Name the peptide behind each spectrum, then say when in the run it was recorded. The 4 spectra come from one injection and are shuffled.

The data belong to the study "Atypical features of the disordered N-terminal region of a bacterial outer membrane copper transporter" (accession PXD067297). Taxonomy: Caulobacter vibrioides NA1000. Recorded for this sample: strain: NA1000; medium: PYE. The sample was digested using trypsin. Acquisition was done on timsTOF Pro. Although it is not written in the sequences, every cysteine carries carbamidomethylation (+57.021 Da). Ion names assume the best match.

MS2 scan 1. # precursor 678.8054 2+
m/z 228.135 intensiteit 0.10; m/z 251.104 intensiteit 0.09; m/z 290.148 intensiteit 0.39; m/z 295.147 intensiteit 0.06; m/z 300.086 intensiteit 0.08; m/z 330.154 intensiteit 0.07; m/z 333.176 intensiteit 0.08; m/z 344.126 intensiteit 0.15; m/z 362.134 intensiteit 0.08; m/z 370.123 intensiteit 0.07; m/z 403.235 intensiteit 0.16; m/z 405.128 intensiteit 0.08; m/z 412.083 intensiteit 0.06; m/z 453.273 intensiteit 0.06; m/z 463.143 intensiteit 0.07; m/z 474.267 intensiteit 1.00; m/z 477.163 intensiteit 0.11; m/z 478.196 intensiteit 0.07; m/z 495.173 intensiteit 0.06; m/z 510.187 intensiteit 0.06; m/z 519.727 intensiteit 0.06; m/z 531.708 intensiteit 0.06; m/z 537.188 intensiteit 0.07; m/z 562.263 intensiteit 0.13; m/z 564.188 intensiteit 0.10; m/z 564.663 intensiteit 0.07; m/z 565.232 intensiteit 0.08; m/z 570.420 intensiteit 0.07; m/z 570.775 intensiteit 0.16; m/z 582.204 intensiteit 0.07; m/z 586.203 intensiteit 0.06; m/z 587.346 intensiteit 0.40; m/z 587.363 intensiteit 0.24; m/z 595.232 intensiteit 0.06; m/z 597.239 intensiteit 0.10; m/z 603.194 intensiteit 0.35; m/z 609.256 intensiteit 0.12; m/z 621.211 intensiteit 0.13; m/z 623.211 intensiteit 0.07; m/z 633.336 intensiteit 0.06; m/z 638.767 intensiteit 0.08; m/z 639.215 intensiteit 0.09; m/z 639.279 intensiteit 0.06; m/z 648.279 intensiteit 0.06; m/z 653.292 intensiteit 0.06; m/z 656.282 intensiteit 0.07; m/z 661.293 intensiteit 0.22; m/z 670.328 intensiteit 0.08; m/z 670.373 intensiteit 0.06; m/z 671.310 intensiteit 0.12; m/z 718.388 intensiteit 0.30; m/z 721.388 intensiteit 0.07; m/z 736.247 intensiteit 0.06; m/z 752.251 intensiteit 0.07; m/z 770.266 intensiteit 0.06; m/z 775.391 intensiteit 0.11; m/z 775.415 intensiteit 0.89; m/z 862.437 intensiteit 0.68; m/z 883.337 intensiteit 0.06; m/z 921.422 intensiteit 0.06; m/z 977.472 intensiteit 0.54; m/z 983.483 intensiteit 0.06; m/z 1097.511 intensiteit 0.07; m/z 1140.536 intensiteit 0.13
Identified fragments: y4 = 474.267, y7 = 775.415, y8 = 862.437, y9 = 977.472, y5 = 587.346, y2 = 290.148, y6 = 718.388, y10^2+ = 570.775, y3 = 403.235, y10 = 1140.536, b6-H2O = 621.211, y10-NH3^2+ = 562.263, b4-H2O = 477.163, b5-H2O = 564.188, b6 = 639.215, internal SY = 251.104, b3-H2O = 362.134, b5 = 582.204, b7-H2O = 752.251, b4 = 495.173, b7 = 770.266, b8 = 883.337
Best match: ESYN[Deamidated]SGMIALDR
Probability: 99%
Other possibilities: none
RT (min): 30.6

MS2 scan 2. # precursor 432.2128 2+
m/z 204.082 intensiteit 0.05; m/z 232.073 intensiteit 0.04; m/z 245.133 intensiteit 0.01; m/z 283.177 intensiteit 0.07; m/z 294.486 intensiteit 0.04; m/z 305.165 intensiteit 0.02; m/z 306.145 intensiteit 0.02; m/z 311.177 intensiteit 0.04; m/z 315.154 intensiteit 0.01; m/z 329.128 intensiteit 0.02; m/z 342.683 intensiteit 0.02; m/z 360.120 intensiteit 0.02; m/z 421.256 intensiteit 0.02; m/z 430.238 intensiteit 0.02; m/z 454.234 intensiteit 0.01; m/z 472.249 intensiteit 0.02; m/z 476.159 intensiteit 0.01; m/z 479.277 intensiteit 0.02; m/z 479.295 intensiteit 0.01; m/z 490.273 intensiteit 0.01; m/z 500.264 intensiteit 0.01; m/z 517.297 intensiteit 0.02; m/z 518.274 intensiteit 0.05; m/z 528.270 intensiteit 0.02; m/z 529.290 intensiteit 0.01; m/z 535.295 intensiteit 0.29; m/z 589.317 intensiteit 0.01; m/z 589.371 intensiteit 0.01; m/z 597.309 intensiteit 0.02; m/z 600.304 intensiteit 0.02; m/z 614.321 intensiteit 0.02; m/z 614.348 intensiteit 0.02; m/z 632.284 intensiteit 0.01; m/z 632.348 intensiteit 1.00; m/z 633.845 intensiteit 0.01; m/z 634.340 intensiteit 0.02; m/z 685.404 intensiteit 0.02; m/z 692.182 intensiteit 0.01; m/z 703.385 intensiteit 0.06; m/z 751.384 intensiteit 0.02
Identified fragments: y6 = 632.348, y5 = 535.295, y7 = 703.385, y5-NH3 = 518.274, a2 = 204.082, b2 = 232.073, b3 = 329.128, y2-NH3 = 305.165, y3 = 421.256
Best match: CAPGGVFR
Probability: 95%
Other possibilities: none
RT (min): 18.0

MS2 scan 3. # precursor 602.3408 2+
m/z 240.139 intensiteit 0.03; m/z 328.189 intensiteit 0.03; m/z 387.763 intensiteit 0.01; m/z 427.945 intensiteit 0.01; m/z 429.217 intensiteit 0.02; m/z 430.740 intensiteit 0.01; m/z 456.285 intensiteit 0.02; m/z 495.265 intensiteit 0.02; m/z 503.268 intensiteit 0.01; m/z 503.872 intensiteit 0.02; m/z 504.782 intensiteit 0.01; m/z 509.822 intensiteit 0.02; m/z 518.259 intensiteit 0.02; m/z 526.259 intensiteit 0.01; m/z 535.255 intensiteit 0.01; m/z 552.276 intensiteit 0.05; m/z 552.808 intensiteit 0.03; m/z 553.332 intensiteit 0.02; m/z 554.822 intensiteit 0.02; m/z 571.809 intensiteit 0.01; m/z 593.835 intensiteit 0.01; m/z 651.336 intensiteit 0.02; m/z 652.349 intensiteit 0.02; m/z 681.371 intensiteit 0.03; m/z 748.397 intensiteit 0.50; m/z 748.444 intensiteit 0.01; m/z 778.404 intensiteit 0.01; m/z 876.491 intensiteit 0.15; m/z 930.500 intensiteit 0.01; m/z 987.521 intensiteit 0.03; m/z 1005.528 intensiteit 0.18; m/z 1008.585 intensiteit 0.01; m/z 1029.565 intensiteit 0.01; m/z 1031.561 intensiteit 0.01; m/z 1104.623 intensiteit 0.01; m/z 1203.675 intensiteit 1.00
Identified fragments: prec = 1203.675, y6 = 748.397, y8 = 1005.528, y7 = 876.491, y4 = 552.276, y9^2+ = 552.808, b3 = 328.189, y8-H2O = 987.521, b4 = 456.285, b5 = 553.332, y5 = 651.336, b9 = 1029.565, y8^2+ = 503.268, y9 = 1104.623, y4-NH3 = 535.255, prec-NH3^2+ = 593.835
Best match: VVEKPVYVDR
Probability: 99%
Other possibilities: none
RT (min): 15.1

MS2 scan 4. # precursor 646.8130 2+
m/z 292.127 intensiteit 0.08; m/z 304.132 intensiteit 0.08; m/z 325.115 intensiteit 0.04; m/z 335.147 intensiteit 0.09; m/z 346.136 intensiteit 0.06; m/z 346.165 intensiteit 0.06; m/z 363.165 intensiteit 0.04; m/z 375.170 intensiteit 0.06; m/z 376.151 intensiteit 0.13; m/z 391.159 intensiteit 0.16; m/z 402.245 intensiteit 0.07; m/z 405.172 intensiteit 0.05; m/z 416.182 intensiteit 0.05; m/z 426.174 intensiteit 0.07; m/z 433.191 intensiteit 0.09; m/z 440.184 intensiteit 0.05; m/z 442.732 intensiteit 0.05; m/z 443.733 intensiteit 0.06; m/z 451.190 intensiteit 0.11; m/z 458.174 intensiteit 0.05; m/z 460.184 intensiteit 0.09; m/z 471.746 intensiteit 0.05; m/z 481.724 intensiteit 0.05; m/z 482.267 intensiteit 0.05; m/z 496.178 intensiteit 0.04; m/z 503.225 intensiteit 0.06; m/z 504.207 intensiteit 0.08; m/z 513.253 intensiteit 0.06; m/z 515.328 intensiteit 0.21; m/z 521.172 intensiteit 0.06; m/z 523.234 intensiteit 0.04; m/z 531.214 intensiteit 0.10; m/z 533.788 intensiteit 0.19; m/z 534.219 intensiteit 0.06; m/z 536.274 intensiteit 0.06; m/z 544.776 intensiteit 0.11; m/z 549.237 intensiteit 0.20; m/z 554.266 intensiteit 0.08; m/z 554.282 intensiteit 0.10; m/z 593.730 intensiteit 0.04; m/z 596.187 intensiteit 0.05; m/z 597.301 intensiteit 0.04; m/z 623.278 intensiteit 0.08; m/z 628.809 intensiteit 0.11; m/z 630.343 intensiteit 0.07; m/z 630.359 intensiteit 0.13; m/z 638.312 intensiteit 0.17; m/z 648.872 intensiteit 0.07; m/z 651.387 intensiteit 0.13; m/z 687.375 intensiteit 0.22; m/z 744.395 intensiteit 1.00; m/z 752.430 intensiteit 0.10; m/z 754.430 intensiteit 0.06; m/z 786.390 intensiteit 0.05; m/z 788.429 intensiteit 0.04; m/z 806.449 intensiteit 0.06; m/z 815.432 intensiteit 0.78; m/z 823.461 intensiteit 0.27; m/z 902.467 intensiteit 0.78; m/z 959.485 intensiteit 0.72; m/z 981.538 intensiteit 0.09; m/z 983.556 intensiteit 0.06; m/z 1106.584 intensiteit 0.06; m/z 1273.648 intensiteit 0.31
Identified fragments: y7 = 744.395, y8 = 815.432, y9 = 902.467, y10 = 959.485, y6 = 687.375, y4 = 515.328, b4 = 391.159, y5 = 630.359, y11-H2O^2+ = 544.776, b6-H2O = 531.214, b5-H2O = 460.184, internal FGS = 292.127, y3 = 402.245, y9-H2O^2+ = 442.732, a4 = 363.165
Best match: DAFGSAGGDINIR
Probability: 99%
Other possibilities: none
RT (min): 29.7